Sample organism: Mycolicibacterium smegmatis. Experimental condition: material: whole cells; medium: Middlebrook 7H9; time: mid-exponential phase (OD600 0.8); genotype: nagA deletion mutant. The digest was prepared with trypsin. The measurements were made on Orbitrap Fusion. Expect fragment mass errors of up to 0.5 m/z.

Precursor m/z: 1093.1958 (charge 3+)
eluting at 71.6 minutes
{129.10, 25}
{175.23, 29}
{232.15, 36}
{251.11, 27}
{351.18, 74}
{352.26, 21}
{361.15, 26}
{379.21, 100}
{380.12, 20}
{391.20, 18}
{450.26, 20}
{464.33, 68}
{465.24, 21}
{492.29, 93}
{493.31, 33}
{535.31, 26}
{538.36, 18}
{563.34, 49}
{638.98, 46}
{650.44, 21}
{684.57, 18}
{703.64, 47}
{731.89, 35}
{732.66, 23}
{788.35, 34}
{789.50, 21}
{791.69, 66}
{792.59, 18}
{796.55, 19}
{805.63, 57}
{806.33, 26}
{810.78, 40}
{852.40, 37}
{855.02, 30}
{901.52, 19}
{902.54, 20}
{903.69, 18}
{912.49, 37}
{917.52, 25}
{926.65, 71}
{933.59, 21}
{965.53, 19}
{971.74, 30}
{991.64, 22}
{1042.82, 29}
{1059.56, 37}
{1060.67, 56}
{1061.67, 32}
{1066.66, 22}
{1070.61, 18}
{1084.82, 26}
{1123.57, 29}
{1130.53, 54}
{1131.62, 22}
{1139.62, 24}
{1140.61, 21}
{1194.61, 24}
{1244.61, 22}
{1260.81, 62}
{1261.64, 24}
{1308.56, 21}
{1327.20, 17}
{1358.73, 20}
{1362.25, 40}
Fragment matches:
y1+ 175.23
y2+ 232.15
y3+ 361.15
y8+ 852.40
y9+ 965.53
y10+ 1066.66
y11+ 1123.57
y12+ 1194.61
y13+ 1308.56
b4+ 379.21
b5+ 492.29
b6+ 563.34
b7+ 650.44
b12+ 1139.62
b13++ 638.98
b14++ 703.64
b15++ 731.89
b16++ 805.63
b17++ 855.02
b20++ 1042.82
b16-H2O++ 796.55
b27-H2O++ 1327.20
a5+ 464.33
a6+ 535.31
b4+ iso1 380.12
b5+ iso1 493.31
b12+ iso1 1140.61
Peptide: LGAHLASGTTVMHEGFVNFNAGTLGTSM[Oxidation]VEGR
Match confidence: firm, 99%
Competing matches: nothing close
Modified residues: oxidation on M28
Formula: C140H221N41O46S2
Calculated mass: 3276.5656 Da
Precursor error: -0.0 ppm
Bond coverage: 19 of 31
Precursor neutral mass: 3276.566 Da